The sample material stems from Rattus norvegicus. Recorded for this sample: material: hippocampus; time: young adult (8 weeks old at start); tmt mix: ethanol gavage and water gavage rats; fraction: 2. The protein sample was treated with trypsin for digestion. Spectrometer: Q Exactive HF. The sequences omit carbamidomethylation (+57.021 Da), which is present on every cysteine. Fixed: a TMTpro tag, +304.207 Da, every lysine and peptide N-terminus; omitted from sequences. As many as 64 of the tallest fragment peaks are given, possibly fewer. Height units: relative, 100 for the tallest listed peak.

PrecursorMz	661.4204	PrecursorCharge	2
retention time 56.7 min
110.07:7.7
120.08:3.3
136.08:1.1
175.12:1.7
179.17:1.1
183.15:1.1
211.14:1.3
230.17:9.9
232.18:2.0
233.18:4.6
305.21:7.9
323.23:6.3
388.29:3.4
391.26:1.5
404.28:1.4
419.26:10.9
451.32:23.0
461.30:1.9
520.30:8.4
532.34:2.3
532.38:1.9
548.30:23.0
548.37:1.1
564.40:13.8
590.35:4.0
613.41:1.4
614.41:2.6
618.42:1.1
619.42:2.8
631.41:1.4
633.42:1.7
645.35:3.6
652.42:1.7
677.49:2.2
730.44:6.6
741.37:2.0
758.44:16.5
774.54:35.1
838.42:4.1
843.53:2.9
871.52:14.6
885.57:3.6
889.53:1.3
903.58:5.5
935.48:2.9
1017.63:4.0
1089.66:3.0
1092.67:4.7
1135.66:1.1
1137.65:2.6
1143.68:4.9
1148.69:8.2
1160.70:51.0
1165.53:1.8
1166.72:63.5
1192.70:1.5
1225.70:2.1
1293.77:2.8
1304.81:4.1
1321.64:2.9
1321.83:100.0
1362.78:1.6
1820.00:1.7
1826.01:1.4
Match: ADGPLLK (prob. 85%)
Monoisotopic mass: 1320.8262 Da; Share of listed intensity explained: 50%; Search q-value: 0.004; Neutral mass: 1320.826 Da; Order not fixed by the main ion series: A1-G3
Peaks accounted for: 451.32 y_1, 564.40 y_2, 677.49 y_3, 774.54 y_4, 548.30 b_3, 645.35 b_4, 758.44 b_5, 871.52 b_6, 520.30 a_3, 730.44 a_5, 843.53 a_6, 652.42 prec-H2O++, 1321.83 prec, 305.21 cleaved tag